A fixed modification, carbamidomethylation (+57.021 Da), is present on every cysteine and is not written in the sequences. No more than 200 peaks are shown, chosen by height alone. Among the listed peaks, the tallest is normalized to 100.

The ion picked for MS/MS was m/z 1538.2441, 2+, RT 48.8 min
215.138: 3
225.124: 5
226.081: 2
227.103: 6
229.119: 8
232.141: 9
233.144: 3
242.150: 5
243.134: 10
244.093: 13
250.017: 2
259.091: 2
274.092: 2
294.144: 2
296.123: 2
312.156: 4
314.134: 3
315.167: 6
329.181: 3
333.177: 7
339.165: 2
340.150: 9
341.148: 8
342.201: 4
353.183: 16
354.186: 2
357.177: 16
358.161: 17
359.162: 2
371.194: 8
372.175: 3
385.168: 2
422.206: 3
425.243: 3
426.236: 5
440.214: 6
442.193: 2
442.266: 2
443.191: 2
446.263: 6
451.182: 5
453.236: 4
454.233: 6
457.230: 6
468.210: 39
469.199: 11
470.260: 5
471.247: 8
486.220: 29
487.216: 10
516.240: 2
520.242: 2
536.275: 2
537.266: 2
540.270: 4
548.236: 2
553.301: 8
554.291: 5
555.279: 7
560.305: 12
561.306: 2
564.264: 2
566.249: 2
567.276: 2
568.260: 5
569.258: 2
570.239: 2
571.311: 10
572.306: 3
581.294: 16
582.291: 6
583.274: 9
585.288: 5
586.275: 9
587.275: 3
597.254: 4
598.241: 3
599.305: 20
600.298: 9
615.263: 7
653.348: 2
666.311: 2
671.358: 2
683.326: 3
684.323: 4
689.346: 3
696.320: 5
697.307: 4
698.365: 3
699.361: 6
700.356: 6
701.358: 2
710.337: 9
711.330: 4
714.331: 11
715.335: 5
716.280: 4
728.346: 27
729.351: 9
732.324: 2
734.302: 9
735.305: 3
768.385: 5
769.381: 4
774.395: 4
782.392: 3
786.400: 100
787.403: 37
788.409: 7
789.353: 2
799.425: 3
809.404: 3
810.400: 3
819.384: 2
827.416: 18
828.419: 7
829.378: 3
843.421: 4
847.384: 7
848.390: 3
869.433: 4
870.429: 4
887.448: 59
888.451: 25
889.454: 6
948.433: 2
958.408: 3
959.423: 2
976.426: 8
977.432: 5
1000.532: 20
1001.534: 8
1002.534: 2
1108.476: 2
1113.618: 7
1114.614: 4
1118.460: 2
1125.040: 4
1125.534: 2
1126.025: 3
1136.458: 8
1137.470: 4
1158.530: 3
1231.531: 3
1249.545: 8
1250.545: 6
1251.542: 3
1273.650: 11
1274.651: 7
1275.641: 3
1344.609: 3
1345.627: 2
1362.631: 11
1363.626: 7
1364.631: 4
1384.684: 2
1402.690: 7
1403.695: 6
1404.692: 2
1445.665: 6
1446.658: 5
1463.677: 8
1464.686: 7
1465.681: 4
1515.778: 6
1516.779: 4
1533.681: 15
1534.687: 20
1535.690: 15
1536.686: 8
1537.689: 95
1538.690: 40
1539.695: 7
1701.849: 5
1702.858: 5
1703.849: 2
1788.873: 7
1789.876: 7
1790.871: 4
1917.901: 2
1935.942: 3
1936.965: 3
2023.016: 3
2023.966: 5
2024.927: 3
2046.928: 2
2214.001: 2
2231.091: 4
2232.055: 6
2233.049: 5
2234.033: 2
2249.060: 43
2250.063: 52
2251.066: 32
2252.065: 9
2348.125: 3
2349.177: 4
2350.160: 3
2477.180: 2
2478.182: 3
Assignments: [(215.138, "a2"), (225.124, "b2-H2O"), (227.103, "int(PE)"), (229.119, "int(DI)"), (242.150, "int(LQ)"), (243.134, "b2"), (244.093, "int(QD)"), (296.123, "int(PES-H2O)"), (314.134, "int(PES)"), (315.167, "y3-H2O"), (333.177, "y3"), (340.150, "int(DIE-H2O)"), (341.148, "int(PEN)"), (342.201, "int(IEV)"), (353.183, "b3-H2O"), (354.186, "b3-H2O 13C"), (357.177, "int(LQD)"), (358.161, "int(DIE)"), (359.162, "int(DIE) 13C"), (371.194, "b3"), (372.175, "int(ELE)"), (442.193, "int(TPEN)"), (446.263, "y4"), (451.182, "int(ESFS)"), (454.233, "int(PENI)"), (457.230, "int(DIEV)"), (468.210, "b4-H2O"), (470.260, "int(LQDI)"), (486.220, "b4"), (548.236, "int(PESFS)"), (560.305, "y5"), (561.306, "y5 13C"), (571.311, "a5"), (581.294, "b5-H2O"), (583.274, "int(PENIE)"), (599.305, "b5"), (689.346, "y6"), (700.356, "a6"), (701.358, "a6 13C"), (710.337, "b6-H2O"), (728.346, "b6"), (729.351, "b6 13C"), (768.385, "y7-H2O"), (786.400, "y7"), (787.403, "y7 13C"), (788.409, "y7 13C2"), (799.425, "a7"), (809.404, "b7-H2O"), (810.400, "b7-H2O 13C"), (827.416, "b7"), (828.419, "b7 13C"), (869.433, "y8-H2O"), (870.429, "y8-NH3"), (887.448, "y8"), (888.451, "y8 13C"), (889.454, "y8 13C2"), (1000.532, "y9"), (1001.534, "y9 13C"), (1002.534, "y9 13C2"), (1113.618, "y10"), (1114.614, "y10 13C"), (1125.040, "y20(2+)"), (1125.534, "y20(2+) 13C"), (1273.650, "y11"), (1274.651, "y11 13C"), (1384.684, "y12-H2O"), (1402.690, "y12"), (1403.695, "y12 13C"), (1404.692, "y12 13C2"), (1515.778, "y13"), (1516.779, "y13 13C"), (1701.849, "y15"), (1702.858, "y15 13C"), (1703.849, "y15 13C2"), (1788.873, "y16"), (1789.876, "y16 13C"), (1790.871, "y16 13C2"), (1935.942, "y17"), (2232.055, "y20-NH3"), (2233.049, "y20-NH3 13C"), (2234.033, "y20-NH3 13C2"), (2249.060, "y20"), (2250.063, "y20 13C"), (2251.066, "y20 13C2"), (2252.065, "y20 13C3"), (2348.125, "y21"), (2477.180, "y22"), (2478.182, "y22 13C")]
Peptide matches:
1. ELQDIEVPESFSGELECIITPENIEGK (confidence 99%)
Molecular formula: C133H211N31O50S
Explained intensity: 60%
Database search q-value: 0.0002
Neutral mass: 3074.474 Da
Order not fixed by the main ion series: E1-L2, P8-S10, G13-E14, E25-K27

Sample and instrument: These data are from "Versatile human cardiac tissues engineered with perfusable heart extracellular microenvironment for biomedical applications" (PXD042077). Sample from Sus scrofa domesticus. Sample conditions: material: decellularized heart extracellular matrix hydrogel. Enzyme used for proteolysis: trypsin. Peptides were fragmented with HCD and the spectra were recorded on Q Exactive HF.